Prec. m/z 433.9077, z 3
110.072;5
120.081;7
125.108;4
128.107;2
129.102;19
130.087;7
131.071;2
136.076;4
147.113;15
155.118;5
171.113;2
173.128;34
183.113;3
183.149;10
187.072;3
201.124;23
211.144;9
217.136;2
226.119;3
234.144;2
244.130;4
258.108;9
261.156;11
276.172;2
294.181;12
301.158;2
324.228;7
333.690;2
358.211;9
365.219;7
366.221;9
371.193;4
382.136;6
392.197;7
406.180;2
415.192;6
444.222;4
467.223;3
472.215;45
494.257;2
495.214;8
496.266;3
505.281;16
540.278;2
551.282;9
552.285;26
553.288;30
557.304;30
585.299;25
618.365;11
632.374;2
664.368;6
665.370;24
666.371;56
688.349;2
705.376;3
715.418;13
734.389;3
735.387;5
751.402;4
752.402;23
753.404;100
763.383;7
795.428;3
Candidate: REEGIPLLMNK, probability 99%
PTMs: none | Molecular formula: C56H98N16O17S | Monoisotopic mass: 1298.7017 Da | Precursor error: -0.3 ppm | From protein: Probable 2-methylcitrate dehydratase (PDH1, Q12428) | Protein positions: 463-473 | Species: Saccharomyces cerevisiae | Precursor neutral mass: 1298.701 Da | Stretches of unproven order: R1-E3
Peaks accounted for: 129.102 [y1-H2O+]; 130.087 [y1-NH3+]; 147.113 [y1+]; 244.130 [y2-NH3+]; 261.156 [y2+]; 324.228 [int. IPL]; 358.211 [y6++]; 392.197 [y3+]; 415.192 [b3+]; 444.222 [a4+]; 472.215 [b4+]; 505.281 [y4+]; 557.304 [a5+]; 585.299 [b5+]; 618.365 [y5+]; 715.418 [y6+]; 795.428 [b7+]

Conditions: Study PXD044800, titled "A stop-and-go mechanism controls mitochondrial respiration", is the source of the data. Sample origin: Saccharomyces cerevisiae. Recorded for this sample: material: mitochondria. The digestion used trypsin. The data come from Orbitrap Exploris 480.